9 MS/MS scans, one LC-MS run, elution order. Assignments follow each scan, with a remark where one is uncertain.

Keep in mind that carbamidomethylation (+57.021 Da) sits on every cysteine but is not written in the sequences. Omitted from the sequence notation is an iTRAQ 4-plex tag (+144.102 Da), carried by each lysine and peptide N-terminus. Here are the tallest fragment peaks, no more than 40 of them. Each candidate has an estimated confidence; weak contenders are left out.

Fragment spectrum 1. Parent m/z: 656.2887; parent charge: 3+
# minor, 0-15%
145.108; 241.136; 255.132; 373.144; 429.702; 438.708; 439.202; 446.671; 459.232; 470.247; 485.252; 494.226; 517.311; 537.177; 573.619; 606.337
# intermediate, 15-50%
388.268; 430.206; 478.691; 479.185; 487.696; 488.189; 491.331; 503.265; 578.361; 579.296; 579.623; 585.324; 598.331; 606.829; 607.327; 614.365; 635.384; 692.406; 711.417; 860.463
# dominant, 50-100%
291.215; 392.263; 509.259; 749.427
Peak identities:
mz,ion
291.215,y1 +K
392.263,y2 +T
491.331,y3 +V
578.361,y4 +S
635.384,y5 +G
692.406,y6 +G
749.427,y7 +G
860.463,y8-NH3
509.259,b4-H3PO4
255.132,b4-H3PO4^2+
537.177,b8-NH3^2+
145.108,intact tag
Candidates, best first: {"ASS[+79.9663]HSS[+79.9663]QTQGGGSVTK": "25%", "ASS[+79.9663]HS[+79.9663]SQTQGGGSVTK": "25%", "AS[+79.9663]SHS[+79.9663]SQTQGGGSVTK": "20%", "AS[+79.9663]SHSS[+79.9663]QTQGGGSVTK": "15%"}
The doubt is over which residue is modified.

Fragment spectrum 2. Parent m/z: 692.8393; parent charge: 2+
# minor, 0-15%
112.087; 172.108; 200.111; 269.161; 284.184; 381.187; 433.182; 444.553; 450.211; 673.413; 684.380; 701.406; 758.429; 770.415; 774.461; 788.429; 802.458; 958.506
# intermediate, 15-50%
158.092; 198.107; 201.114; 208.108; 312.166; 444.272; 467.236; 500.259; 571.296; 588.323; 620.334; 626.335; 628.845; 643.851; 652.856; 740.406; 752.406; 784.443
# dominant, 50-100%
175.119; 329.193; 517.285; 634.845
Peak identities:
mz,ion
175.119,y1 +R
329.193,y3 +PG
517.285,b3 +RTD
588.323,b4 +A
701.406,b5 +L
802.458,b6 +T
158.092,y1-NH3
312.166,y3-NH3
770.415,y8-H3PO4
500.259,b3-NH3
571.296,b4-NH3
684.380,b5-NH3
784.443,b6-H2O
958.506,b8-H3PO4
673.413,a5
774.461,a6
643.851,precursor-H3PO4^2+
112.087,R-NH3 immonium
Candidates, best first: {"RTDALTSS[+79.9663]PGR": "95%"}
Bonds covered: 6 of 10
Protein's organism: Homo sapiens
Stretches of unproven order: R1-D3, S7-S8, P9-G10

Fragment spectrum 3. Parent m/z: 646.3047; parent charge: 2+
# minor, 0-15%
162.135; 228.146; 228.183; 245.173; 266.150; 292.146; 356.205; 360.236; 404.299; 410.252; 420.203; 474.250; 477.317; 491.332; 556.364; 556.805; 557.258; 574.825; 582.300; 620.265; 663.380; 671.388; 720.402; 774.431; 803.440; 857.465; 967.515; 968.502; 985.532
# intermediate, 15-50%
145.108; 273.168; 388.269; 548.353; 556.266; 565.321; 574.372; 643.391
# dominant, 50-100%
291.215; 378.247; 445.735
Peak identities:
mz,ion
291.215,y1 +K
378.247,y2 +S
477.317,y3 +V
574.372,y4 +P
273.168,b1 +Q
420.203,b2 +M[+15.9949]
360.236,y2-H2O
556.364,y4-H2O
643.391,y5-H3PO4
774.431,y6-H3PO4
356.205,b2-CH4SO
620.265,b4-H3PO4
245.173,a1
145.108,intact tag
Candidates, best first: {"QM[+15.9949]MS[+79.9663]PVSK": "99%"}
Bonds covered: 6 of 7
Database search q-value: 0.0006
Protein's organism: Homo sapiens
Stretches of unproven order: M3-S4

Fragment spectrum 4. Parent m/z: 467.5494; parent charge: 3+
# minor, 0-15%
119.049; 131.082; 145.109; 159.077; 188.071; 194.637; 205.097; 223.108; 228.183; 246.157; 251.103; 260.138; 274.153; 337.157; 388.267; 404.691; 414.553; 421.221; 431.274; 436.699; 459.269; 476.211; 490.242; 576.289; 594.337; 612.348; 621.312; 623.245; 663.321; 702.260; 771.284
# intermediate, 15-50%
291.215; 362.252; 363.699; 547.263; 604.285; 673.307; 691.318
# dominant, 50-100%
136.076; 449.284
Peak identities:
mz,ion
291.215,y1 +K
362.252,y2 +A
449.284,y3 +S
612.348,y4 +Y
274.153,b1 +E
421.221,b2 +F
702.260,b5 +S[+79.9663]GG
431.274,y3-H2O
594.337,y4-H2O
490.242,b3-H3PO4
547.263,b4-H3PO4
604.285,b5-H3PO4
691.318,b6-H3PO4
771.284,b6-H2O
246.157,a1
131.082,int(SA-CO)
159.077,int(SA)
223.108,int(SY-CO)
251.103,int(SY)
136.076,Y immonium
145.109,intact tag
Candidates, best first: {"EFS[+79.9663]GGSYSAK": "99%"}
Bonds covered: 7 of 9
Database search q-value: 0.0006
Protein's organism: Homo sapiens
Stretches of unproven order: S3-G5

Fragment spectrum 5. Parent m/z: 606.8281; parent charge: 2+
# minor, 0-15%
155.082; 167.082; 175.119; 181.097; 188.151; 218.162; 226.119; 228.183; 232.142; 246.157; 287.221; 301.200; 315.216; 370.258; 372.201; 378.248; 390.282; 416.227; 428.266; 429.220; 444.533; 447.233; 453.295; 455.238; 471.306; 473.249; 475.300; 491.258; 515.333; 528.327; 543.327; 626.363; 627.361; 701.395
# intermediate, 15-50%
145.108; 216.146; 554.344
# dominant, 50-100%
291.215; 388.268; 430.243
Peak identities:
mz,ion
291.215,y1 +K
388.268,y2 +P
216.146,b1 +A
315.216,b2 +V
430.243,b3 +D
543.327,b4 +I
370.258,y2-H2O
471.306,y3-H3PO4
626.363,b5-H2O
188.151,a1
287.221,a2
515.333,a4
145.108,intact tag
Candidates, best first: {"AVDITT[+79.9663]PK": "95%"}
Bonds covered: 6 of 7
Protein's organism: Homo sapiens
Stretches of unproven order: T5-T6

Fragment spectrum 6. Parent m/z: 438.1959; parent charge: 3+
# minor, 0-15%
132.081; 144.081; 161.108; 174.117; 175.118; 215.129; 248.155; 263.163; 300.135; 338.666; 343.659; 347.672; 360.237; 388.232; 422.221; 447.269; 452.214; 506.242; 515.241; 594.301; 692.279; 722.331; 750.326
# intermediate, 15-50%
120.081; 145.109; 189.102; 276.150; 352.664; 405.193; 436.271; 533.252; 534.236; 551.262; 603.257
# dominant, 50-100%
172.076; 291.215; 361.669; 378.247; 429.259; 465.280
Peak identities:
mz,ion
291.215,y1 +K
378.247,y2 +S
465.280,y3 +S
276.150,b1 +M
405.193,b2 +E
534.236,b3 +E
360.237,y2-H2O
447.269,y3-H2O
603.257,b4-H3PO4
750.326,b5-H3PO4
248.155,a1
506.242,a3
120.081,F immonium
145.109,intact tag
Candidates, best first: {"MEES[+79.9663]FSSK": "98%"}
Bonds covered: 6 of 7
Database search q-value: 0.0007
Protein's organism: Homo sapiens
Stretches of unproven order: S4-F5

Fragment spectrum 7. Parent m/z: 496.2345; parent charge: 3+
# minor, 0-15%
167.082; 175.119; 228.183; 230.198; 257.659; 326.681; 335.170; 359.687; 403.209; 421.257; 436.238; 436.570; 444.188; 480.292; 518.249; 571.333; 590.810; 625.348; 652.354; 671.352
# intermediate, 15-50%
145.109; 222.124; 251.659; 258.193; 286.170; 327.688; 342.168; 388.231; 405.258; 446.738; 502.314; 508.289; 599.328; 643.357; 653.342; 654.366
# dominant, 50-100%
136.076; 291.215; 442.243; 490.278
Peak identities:
mz,ion
291.215,y1 +K
405.258,y2 +N
502.314,y3 +P
251.659,y3^2+
258.193,b1 +I
421.257,b2 +Y
508.289,b3 +S
671.352,b4 +Y
388.231,y2-NH3
571.333,y4-H3PO4
286.170,y4-H3PO4^2+
359.687,y5-H3PO4^2+
490.278,b3-H2O
653.342,b4-H2O
230.198,a1
480.292,a3
643.357,a4
136.076,Y immonium
145.109,intact tag
Candidates, best first: {"IYSYM[+15.9949]S[+79.9663]PNK": "99%"}
Bonds covered: 7 of 8
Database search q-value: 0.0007
Protein's organism: Homo sapiens
Stretches of unproven order: M5-S6

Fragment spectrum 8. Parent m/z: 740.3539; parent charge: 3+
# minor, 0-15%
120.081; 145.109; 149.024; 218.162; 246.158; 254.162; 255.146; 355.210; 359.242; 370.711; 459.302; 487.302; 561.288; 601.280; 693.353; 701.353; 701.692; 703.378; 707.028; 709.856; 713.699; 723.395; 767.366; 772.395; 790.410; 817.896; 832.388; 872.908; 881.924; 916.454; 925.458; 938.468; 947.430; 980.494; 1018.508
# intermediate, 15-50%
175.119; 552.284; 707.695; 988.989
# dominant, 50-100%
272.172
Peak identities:
mz,ion
175.119,y1 +R
272.172,y2 +P
601.280,y9^2+
246.158,b1 +T
359.242,b2 +L
487.302,b3 +Q
703.378,b5 +TD
790.410,b6 +S
254.162,y2-H2O
255.146,y2-NH3
355.210,y3-H3PO4
370.711,y6-H3PO4^2+
552.284,y9-H3PO4^2+
709.856,y12-H3PO4^2+
767.366,y13-H3PO4^2+
817.896,y14-H3PO4^2+
881.924,y15-H3PO4^2+
938.468,y16-H3PO4^2+
772.395,b6-H2O
925.458,b15-H3PO4^2+
218.162,a1
459.302,a3
707.695,precursor-H3PO4^3+
120.081,F immonium
145.109,intact tag
Candidates, best first: {"TLQTDSIDSFETQRT[+79.9663]PR": "95%"}
Bonds covered: 8 of 16
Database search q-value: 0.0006
Protein's organism: Homo sapiens
Stretches of unproven order: T4-D5, I7-D8, S9-T15

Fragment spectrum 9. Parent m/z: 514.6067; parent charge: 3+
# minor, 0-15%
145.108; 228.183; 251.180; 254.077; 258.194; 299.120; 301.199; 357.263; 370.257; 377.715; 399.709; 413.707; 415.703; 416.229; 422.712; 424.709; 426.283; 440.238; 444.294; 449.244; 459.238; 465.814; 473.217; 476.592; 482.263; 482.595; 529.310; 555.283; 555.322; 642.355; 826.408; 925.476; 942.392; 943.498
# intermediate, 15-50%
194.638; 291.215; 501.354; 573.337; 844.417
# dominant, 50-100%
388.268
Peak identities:
mz,ion
291.215,y1 +K
388.268,y2 +P
194.638,y2^2+
501.354,y3 +L
251.180,y3^2+
258.194,b1 +L
357.263,b2 +V
444.294,b3 +S
573.337,b4 +E
942.392,b7 +S[+79.9663]SD
370.257,y2-H2O
426.283,b3-H2O
555.322,b4-H2O
642.355,b5-H3PO4
844.417,b7-H3PO4
145.108,intact tag
Candidates, best first: {"LVSES[+79.9663]SDVLPK": "50%", "LVSESS[+79.9663]DVLPK": "45%"}
The doubt is over which residue is modified.
Protein's organism: Homo sapiens

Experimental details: Biological source: Homo sapiens. Quantitative phosphoproteomics comparing a metastatic clone of the colorectal cancer cell line HCT116 with its non-metastatic parent clone. IMAC phosphopeptide enrichment, iTRAQ labelling (metastatic 116/117, parent 114/115), SCX fractionation, reversed-phase LC-MS/MS on LTQ Orbitrap Velos with HCD or CID fragmentation. Sample conditions: strain: HCT116; material: cells; extract: IMAC phosphopeptide enrichment; itraq mix: metastatic clone (116, 117) and non-metastatic parent clone (114, 115). The digest was prepared with trypsin. Instrument for these spectra: LTQ Orbitrap Velos.